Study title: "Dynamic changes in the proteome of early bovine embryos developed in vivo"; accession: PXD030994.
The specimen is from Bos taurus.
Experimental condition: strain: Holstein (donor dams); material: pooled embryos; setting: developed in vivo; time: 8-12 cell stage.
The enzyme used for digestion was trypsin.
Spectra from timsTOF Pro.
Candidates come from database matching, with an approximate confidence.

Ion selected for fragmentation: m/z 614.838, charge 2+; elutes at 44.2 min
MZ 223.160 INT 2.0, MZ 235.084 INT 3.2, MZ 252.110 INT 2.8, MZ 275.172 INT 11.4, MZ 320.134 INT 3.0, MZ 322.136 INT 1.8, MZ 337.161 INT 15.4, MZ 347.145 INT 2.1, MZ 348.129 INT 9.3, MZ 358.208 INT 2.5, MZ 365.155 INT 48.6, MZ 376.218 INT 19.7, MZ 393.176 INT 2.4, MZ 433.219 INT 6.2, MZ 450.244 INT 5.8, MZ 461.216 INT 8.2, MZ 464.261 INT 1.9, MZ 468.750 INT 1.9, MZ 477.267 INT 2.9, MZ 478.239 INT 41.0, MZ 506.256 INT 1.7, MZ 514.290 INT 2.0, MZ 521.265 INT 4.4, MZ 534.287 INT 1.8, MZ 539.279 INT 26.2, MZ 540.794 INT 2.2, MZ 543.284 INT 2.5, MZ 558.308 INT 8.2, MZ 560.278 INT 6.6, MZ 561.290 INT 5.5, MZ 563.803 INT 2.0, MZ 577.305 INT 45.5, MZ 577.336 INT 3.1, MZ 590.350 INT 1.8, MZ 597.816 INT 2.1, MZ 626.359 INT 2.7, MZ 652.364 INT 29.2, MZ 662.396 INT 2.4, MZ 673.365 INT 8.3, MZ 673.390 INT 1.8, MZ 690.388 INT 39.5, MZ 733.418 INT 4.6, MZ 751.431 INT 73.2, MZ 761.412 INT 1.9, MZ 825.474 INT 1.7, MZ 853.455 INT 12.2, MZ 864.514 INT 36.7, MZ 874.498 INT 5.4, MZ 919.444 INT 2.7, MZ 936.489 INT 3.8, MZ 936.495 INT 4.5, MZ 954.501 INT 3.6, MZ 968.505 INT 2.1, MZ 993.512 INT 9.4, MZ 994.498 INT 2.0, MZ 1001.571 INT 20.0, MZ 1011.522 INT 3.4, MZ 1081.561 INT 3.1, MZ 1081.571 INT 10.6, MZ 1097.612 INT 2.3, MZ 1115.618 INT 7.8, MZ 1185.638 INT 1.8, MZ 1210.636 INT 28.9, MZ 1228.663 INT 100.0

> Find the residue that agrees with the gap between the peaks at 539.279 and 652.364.
The residue matching the gap of 113.085 is leucine or isoleucine (L/I), residue mass 113.084.

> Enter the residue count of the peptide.
Residues: 11.

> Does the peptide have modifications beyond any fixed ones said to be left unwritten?
Yes, it is modified: acetylation on the N-terminus.

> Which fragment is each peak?
y3 +GAK = 275.172; y4 +T = 376.218; y5 +Y = 539.279; y6 +L = 652.364; y7 +V = 751.431; y8 +I = 864.514; y9 +H = 1001.571; y10 +N = 1115.618; y10++ = 558.308; b3 +[Acetyl]-ANH = 365.155; b4 +I = 478.239; b5 +V = 577.305; b6 +L = 690.388; b7 +Y = 853.455; b8 +T = 954.501; b9 +G = 1011.522; y4-H2O = 358.208; y5-H2O = 521.265; y7-H2O = 733.418; y10-H2O = 1097.612; b3-H2O = 347.145; b3-NH3 = 348.129; b4-NH3 = 461.216; b5-NH3 = 560.278; b6-NH3 = 673.365; b8-H2O = 936.495; b8-H2O++ = 468.750; b9-H2O = 993.512; b9-NH3 = 994.498; a3 = 337.161; a4 = 450.244; a6 = 662.396; p = 1228.663; internal YTG = 322.136; internal YTGA = 393.176; internal NHIV = 464.261; internal VLYT = 477.267

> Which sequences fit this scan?
[Acetyl]-ANHIVLYTGAK
Estimated probability: 0.99
Competing matches: nothing close

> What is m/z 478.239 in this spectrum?
m/z 478.239 represents b4, namely the first 4 residues (ANHI), charge 1+.

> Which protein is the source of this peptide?
Similar to aldehyde reductase (Q862S5), residues 1 to 11; the same sequence is also encoded elsewhere (other genes: 1).

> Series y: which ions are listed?
y3, y4, y5, y6, y7, y8, y9 and y10.

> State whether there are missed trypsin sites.
No.